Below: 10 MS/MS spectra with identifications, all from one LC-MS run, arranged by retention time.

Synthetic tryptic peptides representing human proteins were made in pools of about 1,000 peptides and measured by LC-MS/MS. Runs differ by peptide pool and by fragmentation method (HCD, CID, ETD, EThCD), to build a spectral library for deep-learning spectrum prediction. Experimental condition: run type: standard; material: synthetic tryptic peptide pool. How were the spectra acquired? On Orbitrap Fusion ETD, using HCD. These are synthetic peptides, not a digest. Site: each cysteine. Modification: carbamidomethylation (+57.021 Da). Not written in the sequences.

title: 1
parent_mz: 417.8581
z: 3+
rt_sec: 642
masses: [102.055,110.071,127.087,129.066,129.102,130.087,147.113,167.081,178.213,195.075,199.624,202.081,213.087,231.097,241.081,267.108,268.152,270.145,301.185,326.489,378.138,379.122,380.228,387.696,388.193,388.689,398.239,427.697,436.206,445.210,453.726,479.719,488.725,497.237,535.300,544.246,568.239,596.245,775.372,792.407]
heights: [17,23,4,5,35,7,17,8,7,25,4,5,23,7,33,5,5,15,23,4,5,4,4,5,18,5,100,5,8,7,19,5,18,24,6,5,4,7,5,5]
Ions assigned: 147.113 is y1; 301.185 is y3; 398.239 is y4; 199.624 is y4^2; 535.300 is y5; 268.152 is y5^2; 792.407 is y7; 453.726 is y8^2; 497.237 is y9^2; 129.102 is y1-18; 130.087 is y1-17; 380.228 is y4-18; 775.372 is y7-17; 387.696 is y7-18^2; 388.193 is y7-17^2; 445.210 is y8-17^2; 488.725 is y9-17^2; 241.081 is b2-18; 102.055 is a1; 231.097 is a2; 202.081 is int. SN; 267.108 is int. EH; 110.071 is H immonium; 388.689 is y7-17^2 iso1
Peptide matches:
1) EESNQEHPPGK	99%
Formula: C51H78N16O21
Mass error: -0.2 ppm

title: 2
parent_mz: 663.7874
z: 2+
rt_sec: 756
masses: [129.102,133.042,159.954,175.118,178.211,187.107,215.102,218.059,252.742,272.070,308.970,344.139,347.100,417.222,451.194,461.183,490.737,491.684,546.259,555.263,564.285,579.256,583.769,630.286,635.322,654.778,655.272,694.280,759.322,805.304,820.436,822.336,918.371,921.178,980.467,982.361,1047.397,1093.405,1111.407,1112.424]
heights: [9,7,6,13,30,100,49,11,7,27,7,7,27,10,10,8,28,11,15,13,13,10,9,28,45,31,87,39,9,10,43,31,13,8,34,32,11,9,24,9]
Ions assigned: 175.118 is y1; 417.222 is y3; 564.285 is y4; 635.322 is y5; 820.436 is y7; 980.467 is y8; 490.737 is y8^2; 555.263 is y9^2; 583.769 is y10^2; 218.059 is b2; 347.100 is b3; 133.042 is a1; 654.778 is precursor-18^2; 655.272 is precursor-17^2
Peptide matches:
1) CGECGKAFNQR	99%
Formula: C52H83N19O18S2
Mass error: -0.2 ppm

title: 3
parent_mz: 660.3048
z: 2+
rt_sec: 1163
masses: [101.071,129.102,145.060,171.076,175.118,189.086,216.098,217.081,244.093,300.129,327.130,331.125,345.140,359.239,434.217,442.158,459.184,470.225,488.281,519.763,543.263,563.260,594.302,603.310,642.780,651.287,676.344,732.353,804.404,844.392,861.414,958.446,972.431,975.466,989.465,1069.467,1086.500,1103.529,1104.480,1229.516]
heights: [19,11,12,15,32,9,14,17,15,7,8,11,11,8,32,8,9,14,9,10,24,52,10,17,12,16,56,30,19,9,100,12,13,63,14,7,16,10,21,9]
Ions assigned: 175.118 is y1; 434.217 is y3; 563.260 is y4; 676.344 is y5; 804.404 is y6; 975.466 is y8; 1103.529 is y9; 217.081 is b2; 345.140 is b3; 459.184 is b4; 844.392 is y7-17; 958.446 is y8-17; 1086.500 is y9-17; 543.263 is y9-18^2; 327.130 is b3-18; 442.158 is b4-17; 189.086 is a2; 216.098 is int. DQ-28; 244.093 is int. DQ; 300.129 is int. QNG; 101.071 is Q immonium
Peptide matches:
1) TDQNGQLECVR	99%
Formula: C51H86N18O21S
Mass error: +1.1 ppm

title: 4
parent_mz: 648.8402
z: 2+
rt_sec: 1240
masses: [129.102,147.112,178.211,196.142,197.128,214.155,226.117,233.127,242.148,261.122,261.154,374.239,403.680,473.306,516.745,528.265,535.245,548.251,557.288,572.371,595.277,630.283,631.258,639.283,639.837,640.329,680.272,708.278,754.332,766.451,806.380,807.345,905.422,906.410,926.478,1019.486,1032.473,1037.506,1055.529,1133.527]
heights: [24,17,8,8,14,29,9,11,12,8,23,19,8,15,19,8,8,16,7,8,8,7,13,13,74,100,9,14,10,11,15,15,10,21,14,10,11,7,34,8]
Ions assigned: 147.112 is y1; 261.154 is y2; 374.239 is y3; 473.306 is y4; 572.371 is y5; 766.451 is y7; 926.478 is y8; 1055.529 is y9; 528.265 is y9^2; 242.148 is b2; 129.102 is y1-18; 1037.506 is y9-18; 708.278 is b6-17; 807.345 is b7-17; 403.680 is b7-18^2; 905.422 is b8-18; 906.410 is b8-17; 1019.486 is b9-17; 1133.527 is b10-17; 214.155 is a2; 639.837 is precursor-18^2; 640.329 is precursor-17^2
Peptide matches:
1) QIECGHVVLNK	99%
Formula: C55H93N17O17S
Mass error: +0.2 ppm

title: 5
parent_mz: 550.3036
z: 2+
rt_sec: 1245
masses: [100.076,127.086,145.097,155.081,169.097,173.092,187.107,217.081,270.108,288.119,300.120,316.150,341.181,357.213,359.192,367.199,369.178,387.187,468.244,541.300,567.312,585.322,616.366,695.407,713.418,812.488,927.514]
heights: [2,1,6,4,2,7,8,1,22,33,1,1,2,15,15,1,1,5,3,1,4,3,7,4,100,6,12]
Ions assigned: 616.366 is y6; 713.418 is y7; 357.213 is y7^2; 812.488 is y8; 927.514 is y9; 173.092 is b2; 288.119 is b3; 387.187 is b4; 695.407 is y7-18; 155.081 is b2-18; 270.108 is b3-18; 369.178 is b4-18; 145.097 is a2; 359.192 is a4; 541.300 is precursor-18^2; 217.081 is int. TD; 316.150 is int. TDV; 367.199 is int. PPTA; 468.244 is int. PPTAT; 567.312 is int. PPTATV
Peptide matches:
1) ATDVPPTATVK	90%
Formula: C48H82N12O17
Mass error: +0.5 ppm

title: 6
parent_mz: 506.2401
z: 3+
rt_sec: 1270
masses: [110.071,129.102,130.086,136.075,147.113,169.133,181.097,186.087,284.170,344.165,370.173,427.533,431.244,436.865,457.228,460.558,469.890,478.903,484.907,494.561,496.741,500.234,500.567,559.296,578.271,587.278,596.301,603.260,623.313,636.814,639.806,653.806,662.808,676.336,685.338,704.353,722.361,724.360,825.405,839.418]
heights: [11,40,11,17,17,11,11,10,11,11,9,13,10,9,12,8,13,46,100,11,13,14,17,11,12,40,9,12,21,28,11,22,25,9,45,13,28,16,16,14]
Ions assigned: 147.113 is y1; 284.170 is y2; 431.244 is y3; 559.296 is y4; 722.361 is y5; 587.278 is y8^2; 636.814 is y9^2; 685.338 is y10^2; 457.228 is y10^3; 344.165 is b3; 129.102 is y1-18; 130.086 is y1-17; 181.097 is b2-64; 603.260 is b5-64; 484.907 is precursor-64^3; 500.234 is precursor-18^3; 500.567 is precursor-17^3; 110.071 is H immonium; 136.075 is Y immonium
Peptide matches:
1) M(+15.99)PVYCKYQFHK	99%
Formula: C70H101N17O17S2
Mass error: -1.2 ppm

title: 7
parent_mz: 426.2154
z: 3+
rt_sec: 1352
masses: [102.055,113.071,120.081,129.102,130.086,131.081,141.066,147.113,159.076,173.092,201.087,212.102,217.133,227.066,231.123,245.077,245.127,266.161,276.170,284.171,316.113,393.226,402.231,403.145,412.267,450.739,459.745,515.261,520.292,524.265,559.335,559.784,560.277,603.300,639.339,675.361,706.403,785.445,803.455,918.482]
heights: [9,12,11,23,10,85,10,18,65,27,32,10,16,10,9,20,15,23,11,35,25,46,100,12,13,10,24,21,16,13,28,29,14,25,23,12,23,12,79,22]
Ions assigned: 147.113 is y1; 284.171 is y2; 412.267 is y3; 559.335 is y4; 706.403 is y5; 803.455 is y6; 402.231 is y6^2; 918.482 is y7; 459.745 is y7^2; 524.265 is y8^2; 559.784 is y9^2; 603.300 is y10^2; 159.076 is b2; 129.102 is y1-18; 130.086 is y1-17; 266.161 is y2-18; 450.739 is y7-18^2; 515.261 is y8-18^2; 141.066 is b2-18; 212.102 is b3-18; 131.081 is a2; 173.092 is int. AE-28; 201.087 is int. AE; 217.133 is int. PF-28; 227.066 is int. ED-18; 245.077 is int. ED; 245.127 is int. PF; 276.170 is int. FK; 316.113 is int. AED; 403.145 is int. SAED; 520.292 is int. PFFK; 102.055 is E immonium; 120.081 is F immonium; 560.277 is y9^2 iso1
Peptide matches:
1) ASAEDPFFKHK	99%
Formula: C59H85N15O17
Mass error: -0.3 ppm

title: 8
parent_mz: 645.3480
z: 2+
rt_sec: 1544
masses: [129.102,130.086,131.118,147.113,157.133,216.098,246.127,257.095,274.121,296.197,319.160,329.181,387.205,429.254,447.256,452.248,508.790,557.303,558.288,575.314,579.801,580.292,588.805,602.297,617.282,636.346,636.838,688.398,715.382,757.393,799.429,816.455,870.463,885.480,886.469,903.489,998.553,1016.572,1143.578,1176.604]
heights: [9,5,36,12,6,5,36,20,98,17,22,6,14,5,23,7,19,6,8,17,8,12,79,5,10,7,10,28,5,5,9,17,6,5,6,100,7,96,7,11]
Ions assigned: 147.113 is y1; 319.160 is y3; 447.256 is y4; 575.314 is y5; 688.398 is y6; 816.455 is y7; 903.489 is y8; 452.248 is y8^2; 1016.572 is y9; 508.790 is y9^2; 1176.604 is y10; 588.805 is y10^2; 274.121 is b2; 387.205 is b3; 602.297 is b5; 715.382 is b6; 1143.578 is b10; 129.102 is y1-18; 130.086 is y1-17; 557.303 is y5-18; 558.288 is y5-17; 799.429 is y7-17; 885.480 is y8-18; 886.469 is y8-17; 998.553 is y9-18; 579.801 is y10-18^2; 580.292 is y10-17^2; 246.127 is a2; 636.346 is precursor-18^2; 636.838 is precursor-17^2; 216.098 is int. SQ; 329.181 is int. LSQ
Peptide matches:
1) LCLSQLQKGDK	99%
Formula: C54H96N16O18S
Mass error: +0.4 ppm

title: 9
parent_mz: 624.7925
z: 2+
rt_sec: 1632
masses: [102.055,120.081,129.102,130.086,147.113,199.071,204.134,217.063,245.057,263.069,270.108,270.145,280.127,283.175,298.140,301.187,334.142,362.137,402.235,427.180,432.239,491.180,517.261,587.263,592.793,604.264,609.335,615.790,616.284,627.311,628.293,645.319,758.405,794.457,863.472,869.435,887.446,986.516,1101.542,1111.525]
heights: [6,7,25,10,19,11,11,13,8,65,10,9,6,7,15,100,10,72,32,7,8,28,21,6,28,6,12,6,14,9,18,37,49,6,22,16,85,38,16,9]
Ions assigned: 147.113 is y1; 204.134 is y2; 301.187 is y3; 402.235 is y4; 517.261 is y5; 645.319 is y6; 758.405 is y7; 887.446 is y8; 986.516 is y9; 1101.542 is y10; 263.069 is b2; 362.137 is b3; 491.180 is b4; 604.264 is b5; 129.102 is y1-18; 130.086 is y1-17; 283.175 is y3-18; 627.311 is y6-18; 628.293 is y6-17; 869.435 is y8-18; 199.071 is b2-64; 245.057 is b2-18; 298.140 is b3-64; 427.180 is b4-64; 334.142 is a3; 592.793 is precursor-64^2; 615.790 is precursor-18^2; 616.284 is precursor-17^2; 102.055 is E immonium
Peptide matches:
1) M(+15.99)DVEIQDTPGK	99%
Formula: C51H85N13O21S
Mass error: +0.1 ppm

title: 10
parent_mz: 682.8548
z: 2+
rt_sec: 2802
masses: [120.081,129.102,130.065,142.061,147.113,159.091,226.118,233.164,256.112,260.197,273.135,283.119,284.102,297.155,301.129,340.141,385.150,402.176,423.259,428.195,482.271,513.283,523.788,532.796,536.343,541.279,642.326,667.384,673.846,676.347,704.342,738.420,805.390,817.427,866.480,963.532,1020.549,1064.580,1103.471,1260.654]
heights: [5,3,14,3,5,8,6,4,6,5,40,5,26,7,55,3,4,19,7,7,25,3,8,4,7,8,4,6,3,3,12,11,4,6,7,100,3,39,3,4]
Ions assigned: 147.113 is y1; 260.197 is y2; 423.259 is y3; 536.343 is y4; 667.384 is y5; 738.420 is y6; 866.480 is y7; 963.532 is y8; 482.271 is y8^2; 1064.580 is y9; 532.796 is y9^2; 301.129 is b2; 402.176 is b3; 129.102 is y1-18; 523.788 is y9-18^2; 283.119 is b2-18; 284.102 is b2-17; 385.150 is b3-17; 273.135 is a2; 673.846 is precursor-18^2; 226.118 is int. PQ; 297.155 is int. PQA; 428.195 is int. PQAM; 541.279 is int. PQAML; 704.342 is int. PQAMLY; 159.091 is W immonium
Peptide matches:
1) NWTPQAMLYLK	99%
Formula: C64H97N15O16S
Mass error: -0.6 ppm